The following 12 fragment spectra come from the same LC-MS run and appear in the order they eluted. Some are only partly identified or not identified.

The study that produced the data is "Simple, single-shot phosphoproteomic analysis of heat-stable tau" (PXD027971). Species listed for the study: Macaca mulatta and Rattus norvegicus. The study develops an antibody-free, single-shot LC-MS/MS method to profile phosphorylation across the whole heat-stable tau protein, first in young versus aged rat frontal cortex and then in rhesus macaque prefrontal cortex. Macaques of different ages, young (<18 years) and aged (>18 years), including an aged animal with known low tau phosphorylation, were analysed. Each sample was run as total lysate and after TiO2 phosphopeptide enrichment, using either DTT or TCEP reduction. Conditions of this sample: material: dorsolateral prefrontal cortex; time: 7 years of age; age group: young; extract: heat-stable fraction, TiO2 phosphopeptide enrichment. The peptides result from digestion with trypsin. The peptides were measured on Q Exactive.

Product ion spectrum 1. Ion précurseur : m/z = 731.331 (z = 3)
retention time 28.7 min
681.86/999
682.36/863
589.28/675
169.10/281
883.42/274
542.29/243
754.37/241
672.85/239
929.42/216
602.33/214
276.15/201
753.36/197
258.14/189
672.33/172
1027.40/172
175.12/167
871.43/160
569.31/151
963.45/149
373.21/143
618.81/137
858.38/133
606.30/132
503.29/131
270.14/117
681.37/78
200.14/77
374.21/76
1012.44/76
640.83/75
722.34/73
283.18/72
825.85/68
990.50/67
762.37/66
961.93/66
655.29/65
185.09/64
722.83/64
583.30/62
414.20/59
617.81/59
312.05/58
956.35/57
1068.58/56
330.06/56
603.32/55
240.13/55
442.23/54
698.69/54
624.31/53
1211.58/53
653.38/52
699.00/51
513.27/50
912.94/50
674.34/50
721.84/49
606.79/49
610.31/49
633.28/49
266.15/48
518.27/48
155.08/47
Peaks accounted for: y2 +EK 276.15 | y5 +PSE 589.28 | y8 +GET[+79.9663] 956.35 | y9 +A 1027.40 | y12(2+) +PGK 655.29 | y15(2+) +PDE 825.85 | y18(2+) +GSK 961.93 | y19(2+) +T 1012.44 | b2 +PA 169.10 | b3 +T 270.14 | b5 +GS 414.20 | b6 +K 542.29 | b8 +PD 754.37 | b9 +E 883.42 | b12(2+) +PGK 583.30 | b13(2+) +A 618.81 | y2-H2O 258.14 | y6-H3PO4 672.33 | y8-H3PO4 858.38 | y9-H3PO4 929.42 | y12-H3PO4 1211.58 | y12-H3PO4(2+) 606.30 | y18-H3PO4(2+) 912.94 | b16-H3PO4(2+) 753.36 | PG internal 155.08 | PS internal 185.09 | KA internal 200.14 | PGK internal 283.18
ID: PATGSKPDEPGKAGET[+79.9663]PSEEK
Posterior probability: 98%
Intensity explained: 47%; Source protein: Neuromodulin (EGK_11312, G7MKD0); Location: 129-149

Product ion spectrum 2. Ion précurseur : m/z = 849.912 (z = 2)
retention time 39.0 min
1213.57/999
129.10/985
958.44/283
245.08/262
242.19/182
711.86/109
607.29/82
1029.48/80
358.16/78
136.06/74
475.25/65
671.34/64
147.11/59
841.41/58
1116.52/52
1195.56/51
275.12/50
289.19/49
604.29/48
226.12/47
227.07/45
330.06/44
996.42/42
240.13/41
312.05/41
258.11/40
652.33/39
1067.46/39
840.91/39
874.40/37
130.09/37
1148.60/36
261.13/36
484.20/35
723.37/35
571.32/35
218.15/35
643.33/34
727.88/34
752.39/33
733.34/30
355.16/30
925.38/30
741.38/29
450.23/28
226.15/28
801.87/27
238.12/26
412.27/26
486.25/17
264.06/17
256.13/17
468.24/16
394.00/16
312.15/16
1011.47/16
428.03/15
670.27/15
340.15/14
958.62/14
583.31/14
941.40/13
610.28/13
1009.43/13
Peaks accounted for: y1 +K 147.11 | y2 +A 218.15 | y3 +A 289.19 | y5 +GE 475.25 | y6 +E 604.29 | y7 +Q[+0.9840] 733.34 | y9 +PQ 958.44 | y10 +A 1029.48 | y11 +S 1116.52 | y12 +P 1213.57 | y12(2+) 607.29 | y13(2+) +K 671.34 | y14(2+) +L 727.88 | b2 +ED 245.08 | b3 +L 358.16 | b4 +K 486.25 | b5 +P 583.31 | y1-H2O 129.10 | y1-NH3 130.09 | y10-H2O 1011.47 | y12-H2O 1195.56 | b2-H2O 227.07 | b3-H2O 340.15 | b4-H2O 468.24 | b6-H2O 652.33 | b7-H2O 723.37 | parent-H2O(2+) 840.91 | parent-NH3(2+) 841.41 | PQ internal 226.12 | KP internal 226.15 | PSA-H2O internal 238.12 | LK internal 242.19 | PSA internal 256.13 | PQQ[+0.9840] internal 355.16 | PQQ[+0.9840]E internal 484.20 | PSAPQQ[+0.9840] internal 610.28 | PQQ[+0.9840]EGE internal 670.27
ID: EDLKPSAPQQ[+0.9840]EGEAAK
Posterior probability: 90%
Also possible: EDLKPSAPQ[+0.9840]QEGEAAK (10%)
Too few site-determining ions to place the modification firmly.
Intensity explained: 81%

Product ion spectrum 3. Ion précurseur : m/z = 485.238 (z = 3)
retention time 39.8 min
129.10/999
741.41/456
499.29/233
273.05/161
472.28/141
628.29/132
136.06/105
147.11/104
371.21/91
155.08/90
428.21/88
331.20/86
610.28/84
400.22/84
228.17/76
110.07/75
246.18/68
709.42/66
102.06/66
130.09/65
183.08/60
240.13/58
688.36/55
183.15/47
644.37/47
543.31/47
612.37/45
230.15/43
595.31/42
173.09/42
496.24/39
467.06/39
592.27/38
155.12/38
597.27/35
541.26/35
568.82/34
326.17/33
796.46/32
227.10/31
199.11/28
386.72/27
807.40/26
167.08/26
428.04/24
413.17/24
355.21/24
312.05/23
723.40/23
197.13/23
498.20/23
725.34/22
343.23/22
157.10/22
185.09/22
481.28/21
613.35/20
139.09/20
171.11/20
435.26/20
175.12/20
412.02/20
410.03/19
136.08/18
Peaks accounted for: y1 +K 147.11 | y3 +PS 331.20 | y4 +S[+79.9663] 498.20 | y5 +V 597.27 | y7 +PL 807.40 | b11(2+) 610.28 | y1-H2O 129.10 | y1-NH3 130.09 | y3-H2O(2+) 157.10 | y4-H3PO4 400.22 | y5-H3PO4 499.29 | y6-H3PO4 612.37 | y7-H3PO4 709.42 | y7-H3PO4(2+) 355.21 | y8-H3PO4 796.46 | b2-H2O 183.08 | b4-H2O 413.17 | b5-H2O 541.26 | b6-H2O 628.29 | b7-H2O 725.34 | a1 102.06 | a2 173.09
ID: EAETKSPLVS[+79.9663]PSK selected as M+1
Posterior probability: 98%
Intensity explained: 50%; Source protein: Adducin 2 (ADD2, F7CGX1); Location: 608-620

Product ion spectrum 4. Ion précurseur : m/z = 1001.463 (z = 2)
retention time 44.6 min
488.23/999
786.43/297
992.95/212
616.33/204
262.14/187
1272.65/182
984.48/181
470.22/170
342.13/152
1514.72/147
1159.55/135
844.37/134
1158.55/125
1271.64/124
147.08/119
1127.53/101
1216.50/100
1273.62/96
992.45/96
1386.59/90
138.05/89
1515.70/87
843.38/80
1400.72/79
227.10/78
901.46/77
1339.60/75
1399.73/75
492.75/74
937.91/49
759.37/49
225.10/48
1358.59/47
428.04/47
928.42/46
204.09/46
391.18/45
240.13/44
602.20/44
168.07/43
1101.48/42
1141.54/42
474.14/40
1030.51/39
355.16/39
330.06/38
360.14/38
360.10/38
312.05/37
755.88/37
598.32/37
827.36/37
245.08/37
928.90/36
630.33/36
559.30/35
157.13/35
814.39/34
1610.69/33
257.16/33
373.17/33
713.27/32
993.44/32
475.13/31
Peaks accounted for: y2 +DK 262.14 | y3 +E 391.18 | y4 +P 488.23 | y5 +K 616.33 | y7 +GI 786.43 | y8 +D 901.46 | y9 +Q[+0.9840] 1030.51 | y10 +E 1159.55 | y11 +I 1272.65 | y12 +K 1400.72 | b4 474.14 | b5 +Q 602.20 | b7 +KI 843.38 | b9 +EQ[+0.9840] 1101.48 | b10 +D 1216.50 | b12 +GI 1386.59 | b13 +K 1514.72 | b16(2+) +PED 928.42 | y3-H2O 373.17 | y4-H2O 470.22 | y5-H2O 598.32 | y10-H2O 1141.54 | y13-H2O(2+) 755.88 | b6-NH3 713.27 | parent-H2O(2+) 992.45 | parent-NH3(2+) 992.95 | PE internal 227.10 | DE internal 245.08 | QK internal 257.16 | PED internal 342.13 | DED internal 360.10
ID: NDEDQKIEQ[+0.9840]DGIKPEDK
Posterior probability: 98%
Intensity explained: 64%

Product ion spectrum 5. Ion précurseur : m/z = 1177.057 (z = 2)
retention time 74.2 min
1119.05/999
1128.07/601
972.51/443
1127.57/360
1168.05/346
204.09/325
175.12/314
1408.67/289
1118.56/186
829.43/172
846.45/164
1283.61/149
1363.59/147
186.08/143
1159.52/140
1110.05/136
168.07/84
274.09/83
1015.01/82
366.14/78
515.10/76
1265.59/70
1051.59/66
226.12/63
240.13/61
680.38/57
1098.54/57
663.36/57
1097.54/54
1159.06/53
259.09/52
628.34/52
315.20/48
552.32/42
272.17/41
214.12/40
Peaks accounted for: y1 +R 175.12 | y5 628.34 | y9 972.51 | y13 1408.67 | b2 +QP 226.12 | b5 +GLR 552.32 | b6 +Q 680.38 | y19-H3PO4(2+) 1015.01 | b6-NH3 663.36 | b8-H3PO4 846.45 | parent-H3PO4(2+) 1127.57 | parent-NH3(2+) 1168.05 | parent-H3PO4(2+) 13C 1128.07
ID: QPGLRQPS[+79.9663]PSHDGSLSPLQDR selected as M+1
Posterior probability: 90%
Intensity explained: 47%

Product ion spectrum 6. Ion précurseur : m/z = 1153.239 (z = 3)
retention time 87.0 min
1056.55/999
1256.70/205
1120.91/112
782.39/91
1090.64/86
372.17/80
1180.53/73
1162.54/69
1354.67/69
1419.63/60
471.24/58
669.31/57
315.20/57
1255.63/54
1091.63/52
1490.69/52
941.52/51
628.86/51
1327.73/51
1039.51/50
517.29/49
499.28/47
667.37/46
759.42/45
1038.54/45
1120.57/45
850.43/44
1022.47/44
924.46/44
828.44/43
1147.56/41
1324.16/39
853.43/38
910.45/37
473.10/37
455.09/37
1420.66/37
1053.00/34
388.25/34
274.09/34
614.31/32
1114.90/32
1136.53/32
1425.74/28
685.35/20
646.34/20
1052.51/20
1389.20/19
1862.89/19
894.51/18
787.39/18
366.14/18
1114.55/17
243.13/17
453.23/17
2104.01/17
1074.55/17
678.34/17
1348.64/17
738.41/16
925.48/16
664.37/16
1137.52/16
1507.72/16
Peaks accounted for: y3 +PAK 315.20 | y5 +PS 499.28 | y7 +PA 667.37 | y8 +A 738.41 | y9 +R 894.51 | y11 +PV 1090.64 | y13 +PS[+79.9663] 1354.67 | y14 +A 1425.74 | b2 +EI 243.13 | b3 +E 372.17 | b4 +V 471.24 | b7 +LEH 850.43 | b9 +GD 1022.47 | b11 +SA 1180.53 | b13 +PA 1348.64 | b15 +AA 1490.69 | b18 +KEN[+0.9840] 1862.89 | b21 +AVA 2104.01 | b21(2+) 1052.51 | y13-H3PO4 1256.70 | y13-H3PO4(2+) 628.86 | y14-H3PO4 1327.73 | y14-H3PO4(2+) 664.37 | y27-H3PO4(2+) 1255.63 | y28-H3PO4(2+) 1324.16 | b4-H2O 453.23 | b11-H2O 1162.54 | parent-H3PO4(3+) 1120.57 | parent-NH3(3+) 1147.56 | b21(2+) 13C 1053.00 | parent-H3PO4(3+) 13C 1120.91
ID: EIEVLEHGDSAPAAAKEN[+0.9840]AVAPS[+79.9663]PVRAPAPSPAK
Posterior probability: 90%
Intensity explained: 42%; Source protein: Paralemmin-1 (PALM, A0A1D5Q535); Location: 247-280

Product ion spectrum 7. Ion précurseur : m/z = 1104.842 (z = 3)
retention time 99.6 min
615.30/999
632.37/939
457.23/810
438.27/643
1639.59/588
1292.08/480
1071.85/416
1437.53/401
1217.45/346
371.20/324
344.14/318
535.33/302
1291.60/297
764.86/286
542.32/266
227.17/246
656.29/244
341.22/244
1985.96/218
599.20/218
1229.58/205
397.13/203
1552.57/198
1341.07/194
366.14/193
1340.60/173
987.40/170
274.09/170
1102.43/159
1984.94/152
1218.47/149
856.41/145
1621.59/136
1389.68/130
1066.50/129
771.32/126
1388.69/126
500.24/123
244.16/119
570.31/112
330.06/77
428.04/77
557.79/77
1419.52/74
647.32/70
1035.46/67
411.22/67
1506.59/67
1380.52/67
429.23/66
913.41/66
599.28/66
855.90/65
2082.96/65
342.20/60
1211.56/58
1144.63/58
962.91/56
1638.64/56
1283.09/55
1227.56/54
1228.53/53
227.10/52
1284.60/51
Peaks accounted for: y2 +PK 244.16 | y3 +P 341.22 | y4 +P 438.27 | y5 +P 535.33 | y6 +P 632.37 | y11 1144.63 | y13 +ED 1388.69 | y19 2082.96 | y23(2+) 1284.60 | b3 +RVD 371.20 | b4 +E 500.24 | b5 +F 647.32 | b9(2+) 557.79 | b10 +D 1229.58 | b10(2+) 615.30 | b13(2+) +PSD 764.86 | b23(2+) 1340.60 | y19-H3PO4 1984.94 | b10-H2O 1211.56 | b15-H3PO4(2+) 855.90 | b16-H3PO4(2+) 913.41 | b18-H3PO4(2+) 1035.46 | b22-H3PO4(2+) 1227.56 | b23-H3PO4(2+) 1291.60 | parent-H3PO4(3+) 1071.85 | VDE internal 344.14 | b15-H3PO4(2+) 13C 856.41 | y13 13C 1389.68 | y19-H3PO4 13C 1985.96
ID: RVDEFPVRDDPSDVT[+79.9663]DEDEALAQPPPPPK selected as M+1
Posterior probability: 50%
Also possible: RVDEFPVRDDPSDVT[+79.9663]DEDEALAQ[+0.9840]PPPPPK (40%); RVDEFPVRDDPS[+79.9663]DVTDEDEALAQPPPPPK selected as M+1 (5%)

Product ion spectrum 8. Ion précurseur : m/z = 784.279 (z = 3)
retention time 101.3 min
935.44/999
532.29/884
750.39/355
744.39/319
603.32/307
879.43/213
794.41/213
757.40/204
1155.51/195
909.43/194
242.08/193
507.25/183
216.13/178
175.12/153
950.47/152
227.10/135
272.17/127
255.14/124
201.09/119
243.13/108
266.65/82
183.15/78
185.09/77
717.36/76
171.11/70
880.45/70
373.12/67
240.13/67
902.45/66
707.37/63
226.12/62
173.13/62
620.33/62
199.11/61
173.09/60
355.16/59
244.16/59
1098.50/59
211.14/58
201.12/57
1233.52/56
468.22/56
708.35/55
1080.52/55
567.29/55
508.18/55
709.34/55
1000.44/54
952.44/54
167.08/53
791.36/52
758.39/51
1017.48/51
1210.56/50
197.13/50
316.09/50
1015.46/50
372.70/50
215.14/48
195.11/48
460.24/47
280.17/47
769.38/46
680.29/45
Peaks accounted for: y1 +R 175.12 | y2 +P 272.17 | y4 +PY 532.29 | y4(2+) 266.65 | y5 +A 603.32 | y6 +F 750.39 | y7 +E 879.43 | y8 +A 950.47 | y12(2+) 717.36 | y2-NH3 255.14 | y12-H2O(2+) 708.35 | b3-H3PO4 242.08
ID: S[+79.9663]DGES[+79.9663]DS[+79.9663]PEKEAEFAPYPR
Posterior probability: 85%
Also possible: another sequence or form (15%)
Intensity explained: 34%

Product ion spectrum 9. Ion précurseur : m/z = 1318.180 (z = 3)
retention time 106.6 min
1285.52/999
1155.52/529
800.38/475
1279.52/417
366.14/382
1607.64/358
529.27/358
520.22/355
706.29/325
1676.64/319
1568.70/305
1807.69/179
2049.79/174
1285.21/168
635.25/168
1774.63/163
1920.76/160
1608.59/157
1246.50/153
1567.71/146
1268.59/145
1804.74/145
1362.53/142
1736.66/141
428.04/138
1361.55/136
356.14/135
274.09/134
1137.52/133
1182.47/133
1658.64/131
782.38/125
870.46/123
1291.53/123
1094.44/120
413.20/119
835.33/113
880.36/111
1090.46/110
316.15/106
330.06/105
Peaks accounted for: y4 520.22 | y5 +D 635.25 | y6 +A 706.29 | y7 +E 835.33 | y15 1774.63 | b3 +ESV 316.15 | b12 1246.50 | b13 +D 1361.55 | b15 +MD 1607.64 | b16 +E 1736.66 | b17 +A 1807.69 | b18 +I 1920.76 | b19 +E 2049.79 | y15-H3PO4 1676.64 | y16-H3PO4 1804.74
ID: ESVASGDDRAEEDMDEAIEKGEAEQS[+79.9663]EEEADEEDK selected as M+1
Posterior probability: 90%
Intensity explained: 33%

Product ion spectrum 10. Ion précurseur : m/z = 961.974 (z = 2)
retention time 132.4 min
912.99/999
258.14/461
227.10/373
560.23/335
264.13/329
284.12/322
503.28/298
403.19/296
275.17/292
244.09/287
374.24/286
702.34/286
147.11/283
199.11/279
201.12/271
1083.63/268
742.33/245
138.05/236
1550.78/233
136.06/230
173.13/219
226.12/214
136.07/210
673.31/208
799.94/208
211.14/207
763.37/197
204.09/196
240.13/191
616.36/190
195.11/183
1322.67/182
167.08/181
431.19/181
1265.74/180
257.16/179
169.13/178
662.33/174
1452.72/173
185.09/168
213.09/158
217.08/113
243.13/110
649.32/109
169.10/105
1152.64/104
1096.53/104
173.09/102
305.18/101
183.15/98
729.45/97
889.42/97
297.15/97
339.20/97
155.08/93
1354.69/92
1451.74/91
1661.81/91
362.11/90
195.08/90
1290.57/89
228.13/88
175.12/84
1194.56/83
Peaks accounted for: y1 +K 147.11 | y2 +Q 275.17 | y3 +V 374.24 | y4 +E 503.28 | y5 +I 616.36 | y6 +I 729.45 | y9 +PEK 1083.63 | b2 +PE 227.10 | b3 +G 284.12 | b4 +F 431.19 | b5 +E 560.23 | b6 +I 673.31 | y2-H2O 257.16 | y2-NH3 258.14 | y11-H3PO4 1265.74 | y14-H3PO4(2+) 799.94 | b7-H3PO4 742.33 | b10-H3PO4 1096.53 | b13-H3PO4 1451.74 | a2 199.11 | a4 403.19 | parent-H3PO4(2+) 912.99 | VQ internal 228.13 | EI internal 243.13
ID: PEGFEIS[+79.9663]PEKIIEVQK
Posterior probability: 99%
Intensity explained: 50%

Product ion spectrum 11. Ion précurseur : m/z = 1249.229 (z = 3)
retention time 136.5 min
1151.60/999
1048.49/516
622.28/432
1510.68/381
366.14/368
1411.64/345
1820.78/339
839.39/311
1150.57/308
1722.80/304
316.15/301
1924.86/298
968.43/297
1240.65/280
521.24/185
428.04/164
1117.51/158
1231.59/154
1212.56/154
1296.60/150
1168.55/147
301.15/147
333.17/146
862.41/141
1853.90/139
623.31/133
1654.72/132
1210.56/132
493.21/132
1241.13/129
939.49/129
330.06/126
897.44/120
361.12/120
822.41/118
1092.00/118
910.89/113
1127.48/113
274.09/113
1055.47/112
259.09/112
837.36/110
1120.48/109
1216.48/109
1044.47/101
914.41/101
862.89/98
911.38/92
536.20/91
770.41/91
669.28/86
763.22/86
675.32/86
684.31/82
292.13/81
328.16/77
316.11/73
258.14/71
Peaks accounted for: y3 +GEK 333.17 | y5 +GM 521.24 | y6 +T 622.28 | y8 +TV 822.41 | y10 +PE 1048.49 | y16 1820.78 | y16(2+) 910.89 | b3 +GIS 258.14 | b8 839.39 | b9 +E 968.43 | b10 +S 1055.47 | b11 +L 1168.55 | b12 +Q 1296.60 | b13 +D 1411.64 | b14 +V 1510.68 | b19 1924.86 | y3-NH3 316.15 | y11-H3PO4 1117.51 | y16-H3PO4 1722.80 | y17-H3PO4(2+) 897.44 | PTFM[+15.9949] internal 493.21
ID: GISEDSHLESLQDVGQSAAPTFM[+15.9949]IS[+79.9663]PETVTGMGEK selected as M+1
Posterior probability: 90%
Intensity explained: 47%

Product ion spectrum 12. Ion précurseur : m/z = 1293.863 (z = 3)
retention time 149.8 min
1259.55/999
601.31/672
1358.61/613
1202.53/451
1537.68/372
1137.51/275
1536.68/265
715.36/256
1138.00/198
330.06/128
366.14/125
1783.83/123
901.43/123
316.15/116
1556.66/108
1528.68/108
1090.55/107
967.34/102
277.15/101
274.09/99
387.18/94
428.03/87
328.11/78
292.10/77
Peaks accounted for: y5 601.31 | y6 +N 715.36 | y7 +W 901.43 | y10 +GED 1202.53 | y11 +G 1259.55 | y12 +V 1358.61 | b2 +LY 277.15 | b8 967.34 | y3-H2O 387.18
ID: LYTDDEDDIY[+79.9663]KANNIAY[+79.9663]EDVVGGEDWNPVEEK selected as M+1
Posterior probability: 30%
Also possible: LYT[+79.9663]DDEDDIYKANNIAY[+79.9663]EDVVGGEDWNPVEEK selected as M+1 (15%); LYTDDEDDIY[+79.9663]KAN[+0.9840]NIAY[+79.9663]EDVVGGEDWNPVEEK (15%); LYT[+79.9663]DDEDDIY[+79.9663]KANNIAYEDVVGGEDWNPVEEK selected as M+1 (15%); another sequence or form (25%)